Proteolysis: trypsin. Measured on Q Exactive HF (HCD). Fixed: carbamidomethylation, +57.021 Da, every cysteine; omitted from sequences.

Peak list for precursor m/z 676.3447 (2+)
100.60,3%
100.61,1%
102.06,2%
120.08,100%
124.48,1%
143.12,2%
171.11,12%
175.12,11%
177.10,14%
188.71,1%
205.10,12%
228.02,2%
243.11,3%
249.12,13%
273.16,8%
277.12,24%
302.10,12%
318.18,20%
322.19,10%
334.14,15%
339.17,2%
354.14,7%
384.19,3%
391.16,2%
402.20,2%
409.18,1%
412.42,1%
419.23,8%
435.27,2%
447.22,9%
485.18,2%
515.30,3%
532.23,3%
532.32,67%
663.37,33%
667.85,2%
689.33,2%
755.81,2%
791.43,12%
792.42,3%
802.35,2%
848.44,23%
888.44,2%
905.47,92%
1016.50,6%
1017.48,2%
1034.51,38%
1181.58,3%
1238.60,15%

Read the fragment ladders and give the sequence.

A precursor at m/z 676.3447 with charge 2+ means a neutral mass of 1350.675 Da.

Reading from the C-terminal end, the y series starts at water plus a proton (19.018):
y1 175.12: +156.10 = R
y2 322.19: +147.07 = F
y3 435.27: +113.08 = L/I
y4 532.32: +97.05 = P
y5 663.37: +131.05 = M
y6 791.43: +128.06 = Q
y7 848.44: +57.01 = G
y8 905.47: +57.03 = G
y9 1034.51: +129.04 = E
y10 1181.58: +147.07 = F
y11 1238.60: +57.02 = G
From the end of the y ladder to the whole peptide (MH+): 113.08 = L/I

b series, reading in from the N-terminus, initial value a proton (1.007):
b2 171.11: +170.10 = possibly A + V, or G + L/I
b3 318.18: +147.07 = F
b4 447.22: +129.04 = E
b ion 689.33: +242.11 = possibly E + L/I, or N + Q

Match: LGFEGGQMPLFR, calculated mass 1350.675 Da. Caveat: nothing in these steps tells L from I.

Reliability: 99%
Identified fragments:
mz,ion
120.08,Imm-F
905.47,y8
532.32,y4
1034.51,y9
663.37,y5
277.12,int. FE
848.44,y7
318.18,b3
1238.60,y11
334.14,int. GFE
177.10,int. GF-CO
249.12,int. FE-CO
791.43,y6
205.10,int. GF
171.11,b2
175.12,y1
322.19,y2
447.22,b4
419.23,a4
1016.50,y9-H2O
1181.58,y10
515.30,y4-NH3
243.11,int. GGQ
391.16,int. GFEG
1017.48,y9-NH3
435.27,y3
802.35,b8-H2O
888.44,y8-NH3
689.33,b7
102.06,Imm-E
143.12,a2